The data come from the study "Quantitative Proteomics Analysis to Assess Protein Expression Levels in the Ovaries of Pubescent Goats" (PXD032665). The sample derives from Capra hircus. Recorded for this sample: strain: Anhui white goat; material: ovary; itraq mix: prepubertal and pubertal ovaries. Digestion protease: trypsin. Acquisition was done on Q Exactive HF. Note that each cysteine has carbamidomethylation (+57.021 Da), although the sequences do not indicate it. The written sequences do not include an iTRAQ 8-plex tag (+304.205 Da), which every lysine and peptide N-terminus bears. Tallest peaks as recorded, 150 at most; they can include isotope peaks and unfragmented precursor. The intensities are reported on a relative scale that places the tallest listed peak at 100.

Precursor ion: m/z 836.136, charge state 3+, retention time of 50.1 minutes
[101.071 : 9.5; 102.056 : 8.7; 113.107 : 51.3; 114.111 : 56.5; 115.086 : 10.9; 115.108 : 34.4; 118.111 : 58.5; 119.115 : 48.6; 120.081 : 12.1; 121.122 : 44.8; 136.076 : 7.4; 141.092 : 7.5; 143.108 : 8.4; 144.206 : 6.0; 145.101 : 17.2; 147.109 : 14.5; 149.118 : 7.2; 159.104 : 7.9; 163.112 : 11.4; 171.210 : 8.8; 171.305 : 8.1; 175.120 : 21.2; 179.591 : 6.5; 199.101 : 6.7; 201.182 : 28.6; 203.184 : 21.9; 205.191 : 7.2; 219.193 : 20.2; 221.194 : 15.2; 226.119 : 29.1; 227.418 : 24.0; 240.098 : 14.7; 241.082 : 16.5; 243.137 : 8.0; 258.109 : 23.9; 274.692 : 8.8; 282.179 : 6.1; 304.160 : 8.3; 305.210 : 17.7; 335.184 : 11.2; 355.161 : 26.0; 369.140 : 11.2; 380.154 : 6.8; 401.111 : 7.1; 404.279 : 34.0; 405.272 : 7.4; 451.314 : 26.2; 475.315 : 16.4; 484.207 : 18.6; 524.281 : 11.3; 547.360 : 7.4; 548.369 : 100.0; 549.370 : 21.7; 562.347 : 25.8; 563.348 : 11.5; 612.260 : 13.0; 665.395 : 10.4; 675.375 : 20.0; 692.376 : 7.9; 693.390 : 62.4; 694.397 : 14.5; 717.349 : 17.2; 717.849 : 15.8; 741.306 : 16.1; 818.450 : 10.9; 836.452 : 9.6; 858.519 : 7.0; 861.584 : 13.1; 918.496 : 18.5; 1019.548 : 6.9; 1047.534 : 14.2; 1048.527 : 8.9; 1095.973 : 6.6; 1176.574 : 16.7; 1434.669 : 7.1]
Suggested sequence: VASMPQEEQELVVTIPK
Confidence: 99%
Close rivals: nothing close
Mods: only the fixed ones; Elemental formula: C97[13C]14H188N26[15N]2O34S; Monoisotopic mass: 2505.3974 Da; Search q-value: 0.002
What each peak is:
101.071,imm(Q)
102.056,imm(E)
113.107,tag reporter
114.111,tag reporter
115.108,tag reporter
118.111,tag reporter
119.115,tag reporter
121.122,tag reporter
274.692,y2(2+)
305.210,tag ion
355.161,internal-PQE
404.279,b1
451.314,y1
475.315,b2
548.369,y2
549.370,y2+i
562.347,b3
563.348,b3+i
612.260,internal-PQEEQ
665.395,a4
675.375,b4-H2O
693.390,b4
694.397,b4+i
741.306,internal-PQEEQE
861.584,y5
918.496,b6
1019.548,a7
1047.534,b7
1176.574,b8